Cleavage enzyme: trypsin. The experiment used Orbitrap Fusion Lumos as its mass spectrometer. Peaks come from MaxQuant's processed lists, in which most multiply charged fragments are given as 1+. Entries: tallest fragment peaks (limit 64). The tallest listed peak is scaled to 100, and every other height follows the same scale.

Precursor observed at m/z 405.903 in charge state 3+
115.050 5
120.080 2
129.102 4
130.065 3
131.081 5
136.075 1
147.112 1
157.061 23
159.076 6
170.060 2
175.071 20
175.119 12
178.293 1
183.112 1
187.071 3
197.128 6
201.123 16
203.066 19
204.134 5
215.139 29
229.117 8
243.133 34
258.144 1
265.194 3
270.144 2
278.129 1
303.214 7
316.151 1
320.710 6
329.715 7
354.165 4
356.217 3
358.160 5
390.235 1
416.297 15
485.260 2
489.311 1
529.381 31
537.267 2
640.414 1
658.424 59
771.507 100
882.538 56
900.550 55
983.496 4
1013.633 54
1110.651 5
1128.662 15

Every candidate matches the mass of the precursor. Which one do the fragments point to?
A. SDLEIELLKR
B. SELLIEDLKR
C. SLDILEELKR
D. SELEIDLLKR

A, SDLEIELLKR. The number of matched b and y ions is 13 for A, 4 for B, 7 for C and 6 for D.

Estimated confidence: secure
Peak assignments:
y1: 175.119
y2: 303.214
y3: 416.297
y4: 529.381
y4^2: 265.194
y5: 658.424
y5^2: 329.715
y6: 771.507
y7: 900.550
y8: 1013.633
y9: 1128.662
b2: 203.066
b3: 316.151
y5-H2O: 640.414
y5-H2O^2: 320.710
y7-H2O: 882.538
y9-H2O: 1110.651
a2: 175.071
internal DL-CO: 201.123
internal LE-CO: 215.139
internal DL: 229.117
internal LE: 243.133
internal LEI: 356.217
internal DLE: 358.160
internal LEIE: 485.260